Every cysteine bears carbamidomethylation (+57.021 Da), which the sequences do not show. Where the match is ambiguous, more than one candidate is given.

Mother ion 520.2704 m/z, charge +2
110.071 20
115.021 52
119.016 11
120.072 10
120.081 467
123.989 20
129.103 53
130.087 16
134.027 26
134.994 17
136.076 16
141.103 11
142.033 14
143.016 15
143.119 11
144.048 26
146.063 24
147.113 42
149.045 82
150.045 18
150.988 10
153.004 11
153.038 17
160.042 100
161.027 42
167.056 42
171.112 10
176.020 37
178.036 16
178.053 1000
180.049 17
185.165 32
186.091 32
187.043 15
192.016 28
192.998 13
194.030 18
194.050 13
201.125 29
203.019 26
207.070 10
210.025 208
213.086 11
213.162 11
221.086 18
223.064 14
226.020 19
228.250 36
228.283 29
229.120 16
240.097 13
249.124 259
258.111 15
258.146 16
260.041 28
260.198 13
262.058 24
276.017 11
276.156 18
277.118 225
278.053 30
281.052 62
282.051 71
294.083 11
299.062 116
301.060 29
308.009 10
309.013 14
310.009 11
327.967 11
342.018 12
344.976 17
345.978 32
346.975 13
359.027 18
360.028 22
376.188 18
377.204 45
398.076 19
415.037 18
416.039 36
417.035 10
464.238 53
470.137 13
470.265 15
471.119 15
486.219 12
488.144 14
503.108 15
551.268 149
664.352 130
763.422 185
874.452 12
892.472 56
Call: FEVISSTEK - 0.99
Mods: none
Elemental formula: C46H74N10O17
Calculated mass: 1038.5233 Da
Intensity explained: 37%
Order taken from the database: none
What each peak is: y1 (147.113), y2 (276.156), y3 (377.204), y4 (464.238), y5 (551.268), y6 (664.352), y7 (763.422), y8 (892.472), b2 (277.118), b3 (376.188), y1-H2O (129.103), y1-NH3 (130.087), y2-H2O (258.146), y8-H2O (874.452), a2 (249.124), imm F (120.081)

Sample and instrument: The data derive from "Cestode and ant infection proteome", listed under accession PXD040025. Sample source (organism): Temnothorax nylanderi. Digest: trypsin. Instrument and fragmentation method: Q Exactive HF, HCD.